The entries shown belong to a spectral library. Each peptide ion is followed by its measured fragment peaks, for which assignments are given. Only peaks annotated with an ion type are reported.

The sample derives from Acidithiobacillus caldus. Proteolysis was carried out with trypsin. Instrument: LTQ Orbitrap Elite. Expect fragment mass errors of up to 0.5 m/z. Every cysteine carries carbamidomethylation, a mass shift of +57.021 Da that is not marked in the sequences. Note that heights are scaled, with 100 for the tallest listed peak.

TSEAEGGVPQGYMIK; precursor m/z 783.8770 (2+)
[371.20, 2%] [b4-H2O+]|[389.16, 2%] [b4+]|[391.25, 4%] [y3+]|[500.24, 2%] [b5-H2O+]|[518.24, 4%] [b5+]|[554.30, 2%] [y4+]|[557.23, 3%] [b6-H2O+]|[611.35, 5%] [y5+]|[614.31, 4%] [b7-H2O+]|[632.29, 3%] [b7+]
[713.36, 23%] [b8-H2O+]|[731.34, 46%] [b8+]|[732.36, 7%] [b8+ iso1]|[774.90, 20%] [p-H2O++]|[836.45, 100%] [y7+]|[837.44, 18%] [y7+ iso1]|[935.53, 5%] [y8+]|[956.44, 3%] [b10+]|[992.56, 10%] [y9+]|[1049.56, 25%] [y10+]
[1050.55, 6%] [y10+ iso1]|[1176.52, 6%] [b12+]|[1177.51, 2%] [b12+ iso1]|[1178.56, 8%] [y11+]|[1179.62, 2%] [y11+ iso1]|[1249.60, 4%] [y12+]|[1289.63, 3%] [b13-H2O+]|[1307.56, 3%] [b13+]|[1420.59, 6%] [b14+]|[1421.69, 3%] [b14+ iso1]
Chance of being right: 0.99

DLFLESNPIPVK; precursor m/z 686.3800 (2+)
[201.04, 4%] [a2+]|[229.08, 4%] [b2+]|[343.22, 98%] [y3+]|[376.21, 21%] [b3+]|[377.13, 3%] [b3+ iso1]|[456.29, 4%] [y4+]|[461.31, 3%] [a4+]|[489.30, 14%] [b4+]|[490.30, 4%] [b4+ iso1]|[553.39, 35%] [y5+]
[554.38, 10%] [y5+ iso1]|[572.34, 30%] [y10++]|[618.34, 21%] [b5+]|[667.46, 23%] [y6+]|[677.38, 95%] [p-H2O++]|[736.42, 5%] [y7-H2O+]|[754.47, 37%] [y7+]|[755.48, 13%] [y7+ iso1]|[801.36, 19%] [b7-H2O+]|[819.42, 18%] [b7+]
[820.40, 7%] [b7+ iso1]|[883.51, 30%] [y8+]|[884.53, 12%] [y8+ iso1]|[916.48, 5%] [b8+]|[996.64, 23%] [y9+]|[997.53, 11%] [y9+ iso1]|[1001.51, 6%] [a9+]|[1011.51, 15%] [b9-H2O+]|[1012.52, 17%] [b9-NH3+]|[1013.55, 5%] [b9-NH3+ iso1]
[1029.56, 100%] [b9+]|[1030.53, 56%] [b9+ iso1]|[1143.65, 5%] [y10+]|[1225.66, 26%] [b11+]|[1226.64, 16%] [b11+ iso1]
Chance of being right: 0.99